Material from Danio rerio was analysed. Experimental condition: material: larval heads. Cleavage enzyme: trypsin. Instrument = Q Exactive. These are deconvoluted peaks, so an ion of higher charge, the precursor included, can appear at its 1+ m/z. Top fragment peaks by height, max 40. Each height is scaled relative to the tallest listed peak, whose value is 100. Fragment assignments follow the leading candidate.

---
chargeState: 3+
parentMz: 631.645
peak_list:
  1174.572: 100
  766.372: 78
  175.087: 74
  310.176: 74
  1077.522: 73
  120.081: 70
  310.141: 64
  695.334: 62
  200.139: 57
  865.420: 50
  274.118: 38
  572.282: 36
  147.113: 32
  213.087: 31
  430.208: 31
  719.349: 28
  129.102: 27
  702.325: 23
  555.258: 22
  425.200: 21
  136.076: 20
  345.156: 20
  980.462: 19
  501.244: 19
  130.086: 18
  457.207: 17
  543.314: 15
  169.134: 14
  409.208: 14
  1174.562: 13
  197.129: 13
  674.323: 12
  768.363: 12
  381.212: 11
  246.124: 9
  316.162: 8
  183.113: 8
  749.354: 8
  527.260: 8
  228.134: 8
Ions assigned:
120.08: immonium F
129.10: y1-H2O
130.09: y1-NH3
136.08: immonium Y
147.11: y1
200.14: a2
213.09: internal PD
228.13: b2
246.12: internal W[+15.9949]A-CO
274.12: internal W[+15.9949]A
310.14: internal PPD
310.18: y2
345.16: internal W[+15.9949]AA
409.21: internal PPDV
425.20: y3
430.21: b3
457.21: internal FPPD
501.24: b4
555.26: b5-NH3
572.28: b5
695.33: y6
702.33: b6-NH3
719.35: b6
766.37: y7
980.46: y9
1077.52: y10
1174.57: y11
Hits:
* NLW[+15.9949]AAFPPDVAGNVDYK, 90%
Chemical formula: C88H125N21O26
Calculated monoisotopic mass: 1891.9105 Da
Backbone bonds with an ion: 12 of 16
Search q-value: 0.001
Order taken from the database: N1-L2, D9-V10, G12-V14